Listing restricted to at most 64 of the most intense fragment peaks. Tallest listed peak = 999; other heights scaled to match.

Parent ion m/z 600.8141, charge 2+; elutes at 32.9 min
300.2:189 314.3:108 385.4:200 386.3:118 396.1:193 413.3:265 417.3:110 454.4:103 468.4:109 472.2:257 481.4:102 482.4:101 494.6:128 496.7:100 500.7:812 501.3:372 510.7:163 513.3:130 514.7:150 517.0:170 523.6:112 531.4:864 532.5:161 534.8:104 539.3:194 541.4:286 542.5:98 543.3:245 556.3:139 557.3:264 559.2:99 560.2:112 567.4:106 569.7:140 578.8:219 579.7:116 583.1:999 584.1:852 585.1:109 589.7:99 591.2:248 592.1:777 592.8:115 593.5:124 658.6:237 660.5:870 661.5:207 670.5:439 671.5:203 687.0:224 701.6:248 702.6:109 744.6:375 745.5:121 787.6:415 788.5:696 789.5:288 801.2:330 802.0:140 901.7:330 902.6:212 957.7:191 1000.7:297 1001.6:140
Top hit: TVVLQEPSDGR, 99%
Modified residues: none; Calculated monoisotopic mass: 1199.6146 Da; Matched intensity: 41%; Cleavages seen: 5 of 10; From protein: Murein DD-endopeptidase MepM and murein hydrolase activator NlpD, contain LysM domain (SAMN02745229_04047, A0A1M6G8C2); Position in protein: 351-361
Peak labels: b3 (300.2) | a4 (385.4) | b4 (413.3) | y4-NH3 (417.3) | y5-H2O (513.3) | y5 (531.4) | y5 iso1 (532.5) | b5 (541.4) | b5 iso1 (542.5) | precursor-H2O 2+ (592.1) | y6 (660.5) | y6 iso1 (661.5) | b6 (670.5) | b6 iso1 (671.5) | y7 (788.5) | y7 iso1 (789.5) | y8 (901.7) | y8 iso1 (902.6) | y9 (1000.7) | y9 iso1 (1001.6)

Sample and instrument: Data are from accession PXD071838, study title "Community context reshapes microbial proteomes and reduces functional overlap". Enzyme: trypsin. Fragmentation type: CID. Expect fragment mass errors of up to 0.5 m/z.